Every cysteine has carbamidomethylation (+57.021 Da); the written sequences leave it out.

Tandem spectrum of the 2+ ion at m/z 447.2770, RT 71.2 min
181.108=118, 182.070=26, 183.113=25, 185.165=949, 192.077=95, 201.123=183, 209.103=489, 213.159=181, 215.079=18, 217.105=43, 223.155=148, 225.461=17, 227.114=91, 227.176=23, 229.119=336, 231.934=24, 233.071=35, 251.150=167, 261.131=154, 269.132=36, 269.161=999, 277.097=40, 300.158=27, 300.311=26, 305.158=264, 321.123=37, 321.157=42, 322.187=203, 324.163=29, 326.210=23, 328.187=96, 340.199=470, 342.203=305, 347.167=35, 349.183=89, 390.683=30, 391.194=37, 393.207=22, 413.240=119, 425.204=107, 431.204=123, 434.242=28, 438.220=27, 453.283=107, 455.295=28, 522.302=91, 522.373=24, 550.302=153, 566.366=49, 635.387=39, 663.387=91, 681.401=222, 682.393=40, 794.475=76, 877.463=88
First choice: VLDLIAHI (prob. 0.99)
Calculated monoisotopic mass: 892.5382 Da
Matched intensity: 71%
Backbone bonds with an ion: 6 of 7
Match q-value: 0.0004
Observed mass: 892.539 Da
Termini: one end was not made by the enzyme
Peaks accounted for: 181.11 = int AH-CO | 185.17 = a(2) | 201.12 = int LD-CO | 209.10 = int AH | 213.16 = b(2) | 227.18 = int LI | 229.12 = int LD | 251.15 = y(2)-H2O | 269.16 = y(2) | 322.19 = y(3)-H2O | 328.19 = b(3) | 340.20 = y(3) | 342.20 = int LDL | 413.24 = int DLIA | 453.28 = y(4) | 566.37 = y(5) | 663.39 = y(6)-H2O | 681.40 = y(6) | 794.48 = y(7)

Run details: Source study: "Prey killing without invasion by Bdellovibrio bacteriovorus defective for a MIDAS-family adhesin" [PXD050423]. Experimental condition: organism: Escherichia coli prey with Bdellovibrio bacteriovorus predator; strain: B. bacteriovorus HD100 Δbd0875 on E. coli S17-1; material: empty bdelloplasts enriched by Percoll gradient; genotype: predator deletion of bd0875 (MIDAS adhesin). Proteins were cut into peptides with trypsin. Fragmentation by HCD; spectra measured on Q Exactive.